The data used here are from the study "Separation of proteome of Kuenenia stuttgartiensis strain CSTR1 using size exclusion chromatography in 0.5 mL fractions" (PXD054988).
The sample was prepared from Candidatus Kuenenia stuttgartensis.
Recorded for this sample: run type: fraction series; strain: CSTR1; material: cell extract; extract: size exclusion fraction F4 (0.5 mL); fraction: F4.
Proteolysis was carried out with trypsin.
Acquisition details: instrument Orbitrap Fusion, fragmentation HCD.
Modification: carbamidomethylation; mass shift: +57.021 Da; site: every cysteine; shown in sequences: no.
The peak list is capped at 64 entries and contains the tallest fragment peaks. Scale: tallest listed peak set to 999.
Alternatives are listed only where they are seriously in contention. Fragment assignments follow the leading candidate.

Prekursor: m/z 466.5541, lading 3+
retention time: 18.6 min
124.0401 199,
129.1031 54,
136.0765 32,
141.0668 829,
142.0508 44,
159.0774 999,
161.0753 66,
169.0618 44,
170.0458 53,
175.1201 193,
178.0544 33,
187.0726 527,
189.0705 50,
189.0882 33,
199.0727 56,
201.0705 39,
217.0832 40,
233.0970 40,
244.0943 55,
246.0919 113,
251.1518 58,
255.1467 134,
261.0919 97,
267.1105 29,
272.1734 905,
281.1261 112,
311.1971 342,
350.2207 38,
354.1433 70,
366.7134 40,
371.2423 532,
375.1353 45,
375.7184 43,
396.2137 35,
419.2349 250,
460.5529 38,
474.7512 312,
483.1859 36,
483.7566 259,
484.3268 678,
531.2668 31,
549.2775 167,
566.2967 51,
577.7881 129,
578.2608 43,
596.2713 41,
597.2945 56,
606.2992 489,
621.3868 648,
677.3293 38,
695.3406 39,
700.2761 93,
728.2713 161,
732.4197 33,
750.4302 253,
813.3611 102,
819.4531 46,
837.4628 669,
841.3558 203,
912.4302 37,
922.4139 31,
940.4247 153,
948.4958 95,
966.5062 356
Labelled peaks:
ion	m/z
y1 +R	175.1201
y2 +P	272.1734
y3 +V	371.2423
y4 +L	484.3268
y5 +H	621.3868
y5++	311.1971
y6 +E	750.4302
y6++	375.7184
y7 +S	837.4628
y7++	419.2349
y8 +E	966.5062
y8++	483.7566
y9++ +M	549.2775
y10++ +G	577.7881
y11++ +G	606.2992
b2 +GE	187.0726
b3 +G	244.0943
y2-NH3	255.1467
y6-H2O	732.4197
y6-H2O++	366.7134
y7-H2O	819.4531
y8-H2O	948.4958
y8-H2O++	474.7512
y11-H2O++	597.2945
b2-H2O	169.0618
a2	159.0774
precursor-H2O+++	460.5529
int(GM-CO)	161.0753
int(GM)	189.0705
int(ES-CO)	189.0882
int(ES-H2O)	199.0727
int(ES)	217.0832
int(ME-CO)	233.0970
int(GGM)	246.0919
int(HL)	251.1518
int(ME)	261.0919
int(EH)	267.1105
int(HLV)	350.2207
int(SEH)	354.1433
int(EGGM)	375.1353
int(ESEH)	483.1859
Sequence: GEGGMESEHLVPR
Probability: 0.99
Other contenders: none
Chemical formula: C57H92N18O21S; Monoisotopic mass: 1396.6405 Da; Precursor mass error: -0.0 ppm; Intensity explained: 79%; Bond coverage: 11 of 12; Protein: DNA-directed RNA polymerase subunit beta' (rpoC, Q1Q127); Position in protein: 1155-1167; Species: Kuenenia stuttgartiensis; Observed mass: 1396.640 Da